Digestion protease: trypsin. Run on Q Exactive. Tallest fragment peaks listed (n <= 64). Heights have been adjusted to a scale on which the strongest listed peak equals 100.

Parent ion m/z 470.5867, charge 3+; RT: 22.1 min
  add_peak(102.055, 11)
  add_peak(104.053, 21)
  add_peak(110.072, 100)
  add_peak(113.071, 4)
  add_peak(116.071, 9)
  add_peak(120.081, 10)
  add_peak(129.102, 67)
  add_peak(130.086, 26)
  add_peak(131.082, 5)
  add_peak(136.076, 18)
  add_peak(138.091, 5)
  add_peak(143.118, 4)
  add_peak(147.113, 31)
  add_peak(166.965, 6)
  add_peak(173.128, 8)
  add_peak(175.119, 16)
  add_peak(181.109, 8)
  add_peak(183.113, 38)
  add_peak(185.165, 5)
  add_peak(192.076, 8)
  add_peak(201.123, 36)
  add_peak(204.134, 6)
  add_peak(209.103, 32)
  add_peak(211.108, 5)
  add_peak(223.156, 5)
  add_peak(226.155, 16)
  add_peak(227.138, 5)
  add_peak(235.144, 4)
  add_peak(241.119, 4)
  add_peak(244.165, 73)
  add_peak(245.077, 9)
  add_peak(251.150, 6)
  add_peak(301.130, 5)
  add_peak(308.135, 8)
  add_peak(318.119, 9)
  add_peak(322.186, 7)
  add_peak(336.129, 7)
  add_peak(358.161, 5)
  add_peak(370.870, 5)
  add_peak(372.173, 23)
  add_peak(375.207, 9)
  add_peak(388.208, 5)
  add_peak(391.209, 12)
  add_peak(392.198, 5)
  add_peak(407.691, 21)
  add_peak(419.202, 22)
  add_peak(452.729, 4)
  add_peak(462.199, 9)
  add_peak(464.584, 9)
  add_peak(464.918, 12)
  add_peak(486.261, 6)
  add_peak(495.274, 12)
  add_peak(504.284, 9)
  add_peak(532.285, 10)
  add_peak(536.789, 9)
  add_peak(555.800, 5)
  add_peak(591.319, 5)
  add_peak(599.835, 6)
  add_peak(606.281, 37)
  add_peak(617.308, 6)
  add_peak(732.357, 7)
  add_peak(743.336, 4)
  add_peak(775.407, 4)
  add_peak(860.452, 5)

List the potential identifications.
1. EVAHLKDELMPK - 0.99

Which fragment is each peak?
110.072 is H immonium, 244.165 is y2, 129.102 is y1-H2O, 201.123 is a2, 209.103 is internal-AH, 147.113 is y1, 130.086 is y1-NH3, 419.202 is b4-H2O, 104.053 is M immonium, 226.155 is y2-H2O, 464.918 is precursor-H2O+++ 13C, 102.055 is a1, 532.285 is b5-H2O, 245.077 is internal-DE, 375.207 is y3, 464.584 is precursor-H2O+++, 181.109 is internal-AH-CO, 732.357 is y6, 322.186 is internal-AHL, 251.150 is internal-HL, 860.452 is y7, 591.319 is y10++, 388.208 is b7-H2O++, 555.800 is y9++, 358.161 is internal-DEL, 211.108 is b2-H2O, 227.138 is y2-NH3, 223.156 is internal-HL-CO, 370.870 is y9+++, 452.729 is b8-H2O++, 775.407 is b7-H2O